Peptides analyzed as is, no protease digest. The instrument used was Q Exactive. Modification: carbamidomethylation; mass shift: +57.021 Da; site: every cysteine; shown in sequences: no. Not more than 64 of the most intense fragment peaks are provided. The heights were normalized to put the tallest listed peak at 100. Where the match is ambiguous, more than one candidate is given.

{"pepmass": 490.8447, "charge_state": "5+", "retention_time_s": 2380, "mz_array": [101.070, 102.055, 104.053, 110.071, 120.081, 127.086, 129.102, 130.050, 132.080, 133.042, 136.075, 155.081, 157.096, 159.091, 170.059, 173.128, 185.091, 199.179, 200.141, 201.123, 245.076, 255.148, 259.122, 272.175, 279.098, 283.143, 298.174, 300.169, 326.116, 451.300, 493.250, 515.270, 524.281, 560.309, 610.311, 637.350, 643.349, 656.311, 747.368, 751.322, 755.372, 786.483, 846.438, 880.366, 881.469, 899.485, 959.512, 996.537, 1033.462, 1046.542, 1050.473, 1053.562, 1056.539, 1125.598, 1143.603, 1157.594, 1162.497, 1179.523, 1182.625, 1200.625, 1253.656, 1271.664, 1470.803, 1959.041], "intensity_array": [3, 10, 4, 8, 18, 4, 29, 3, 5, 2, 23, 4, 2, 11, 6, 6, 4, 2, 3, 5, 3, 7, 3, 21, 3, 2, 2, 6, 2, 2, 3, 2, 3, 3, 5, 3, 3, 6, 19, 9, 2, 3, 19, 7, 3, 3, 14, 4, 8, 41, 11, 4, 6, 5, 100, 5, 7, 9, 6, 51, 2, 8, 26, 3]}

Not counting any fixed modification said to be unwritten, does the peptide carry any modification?
The answer is no.

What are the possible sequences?
- WISKQEYDEAGPSIVHRKCF: 99%

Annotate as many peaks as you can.
Q immonium (101.070) | E immonium (102.055) | H immonium (110.071) | F immonium (120.081) | GP-CO internal (127.086) | C(cam) immonium (133.042) | Y immonium (136.075) | GP internal (155.081) | PS-CO internal (157.096) | W immonium (159.091) | IS-CO internal (173.128) | PS internal (185.091) | IS internal (201.123) | DE internal (245.076) | a2+ (272.175) | YD internal (279.098) | PSI internal (298.174) | b2+ (300.169) | y2+ (326.116) | y8-NH3++ (515.270) | y4+ (610.311) | b5+ (643.349) | y5+ (747.368) | y19+++ (755.372) | y6+ (846.438) | y7+ (959.512) | b8-NH3+ (1033.462) | y8+ (1046.542) | b8+ (1050.473) | y9-H2O+ (1125.598) | y9+ (1143.603) | b9-NH3+ (1162.497) | b9+ (1179.523) | y10-H2O+ (1182.625) | y10+ (1200.625) | y11-H2O+ (1253.656) | y11+ (1271.664)